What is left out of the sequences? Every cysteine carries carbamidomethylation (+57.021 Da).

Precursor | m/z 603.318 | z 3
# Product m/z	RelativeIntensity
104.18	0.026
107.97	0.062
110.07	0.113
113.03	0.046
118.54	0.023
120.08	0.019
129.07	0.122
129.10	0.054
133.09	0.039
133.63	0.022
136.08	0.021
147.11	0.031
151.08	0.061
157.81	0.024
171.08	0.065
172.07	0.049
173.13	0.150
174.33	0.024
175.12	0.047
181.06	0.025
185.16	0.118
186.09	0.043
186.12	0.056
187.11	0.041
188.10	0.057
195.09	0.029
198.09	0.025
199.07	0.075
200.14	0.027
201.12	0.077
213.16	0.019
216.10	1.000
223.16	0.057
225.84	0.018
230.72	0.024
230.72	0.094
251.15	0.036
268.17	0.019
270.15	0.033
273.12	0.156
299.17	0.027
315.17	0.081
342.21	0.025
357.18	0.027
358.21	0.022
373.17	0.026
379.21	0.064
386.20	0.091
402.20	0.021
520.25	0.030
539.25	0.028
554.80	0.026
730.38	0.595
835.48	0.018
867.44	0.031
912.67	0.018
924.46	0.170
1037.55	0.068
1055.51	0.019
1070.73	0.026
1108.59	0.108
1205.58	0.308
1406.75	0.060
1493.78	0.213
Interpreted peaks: b2 (216.10); y8 (730.38); y17 (1493.78); y10 (924.46); int(SGGA) (273.12); int(GA) (129.07); immonium H (110.07); y12 (1108.59); b3 (315.17); b2-NH3 (199.07); y11 (1037.55); int(ALGH) (379.21); y3-H2O^2+ (151.08); y16 (1406.75); a2 (188.10); y1 (175.12); int(GGA) (186.09); int(VS) (187.11); y9 (867.44); y6 (520.25); int(GH) (195.09); int(GGAI) (299.17); y12^2+ (554.80); b2-H2O (198.09); b4 (402.20); int(PLG) (268.17)
Interpretation: TNVSGGAIALGHPLGGSGSR (high)
Modified residues: none; Matched intensity: 64%; Bonds covered: 10 of 19; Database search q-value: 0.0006; Protein: 3-ketoacyl-CoA thiolase, mitochondrial (Acaa2, Q8BWT1); Location: 341-360; Protein's organism: Mus musculus; Observed mass: 1806.932 Da

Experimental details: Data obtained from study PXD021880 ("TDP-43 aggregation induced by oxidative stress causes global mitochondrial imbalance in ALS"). Source species: Mus musculus. The enzyme used for digestion was trypsin. Note that the instrument was Q Exactive HF. Charge deconvolution was applied to those fragments whose charge was readable.